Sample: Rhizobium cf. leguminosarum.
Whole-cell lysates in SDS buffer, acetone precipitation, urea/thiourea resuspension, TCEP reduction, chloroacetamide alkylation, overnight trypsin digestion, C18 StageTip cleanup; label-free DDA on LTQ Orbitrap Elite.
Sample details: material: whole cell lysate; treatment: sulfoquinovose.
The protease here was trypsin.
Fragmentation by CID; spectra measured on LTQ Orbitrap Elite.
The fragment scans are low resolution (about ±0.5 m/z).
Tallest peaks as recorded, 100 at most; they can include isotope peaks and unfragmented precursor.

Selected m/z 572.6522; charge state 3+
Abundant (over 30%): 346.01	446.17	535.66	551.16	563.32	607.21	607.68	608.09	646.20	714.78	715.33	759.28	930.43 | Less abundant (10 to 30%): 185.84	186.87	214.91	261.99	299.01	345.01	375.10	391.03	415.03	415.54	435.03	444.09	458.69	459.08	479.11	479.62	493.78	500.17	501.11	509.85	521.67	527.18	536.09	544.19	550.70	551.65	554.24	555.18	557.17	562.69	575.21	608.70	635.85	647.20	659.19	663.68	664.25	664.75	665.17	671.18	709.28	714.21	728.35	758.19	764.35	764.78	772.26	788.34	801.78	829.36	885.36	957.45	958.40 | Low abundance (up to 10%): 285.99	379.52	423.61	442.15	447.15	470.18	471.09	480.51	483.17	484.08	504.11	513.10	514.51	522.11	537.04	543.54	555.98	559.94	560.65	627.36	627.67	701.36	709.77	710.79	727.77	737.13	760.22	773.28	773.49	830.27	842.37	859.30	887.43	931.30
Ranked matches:
- LGKPFSQAQLAEAISR [0.99]
Modifications: none; Monoisotopic mass: 1714.9366 Da; Precursor error: -1.1 ppm; Matched intensity: 28%; Observed mass: 1714.935 Da
Peak assignments:
m/z 261.99: y2
m/z 375.10: y3
m/z 446.17: y4
m/z 575.21: y5
m/z 646.20: y6
m/z 759.28: y7
m/z 887.43: y8
m/z 444.09: y8++
m/z 709.28: y13++
m/z 801.78: y15++
m/z 299.01: b3
m/z 379.52: b7++
m/z 829.36: b8
m/z 415.03: b8++
m/z 957.45: b9
m/z 479.11: b9++
m/z 535.66: b10++
m/z 635.85: b12++
m/z 671.18: b13++
m/z 727.77: b14++
m/z 557.17: y5-H2O
m/z 447.15: y4 isotope
m/z 647.20: y6 isotope
m/z 760.22: y7 isotope
m/z 830.27: b8 isotope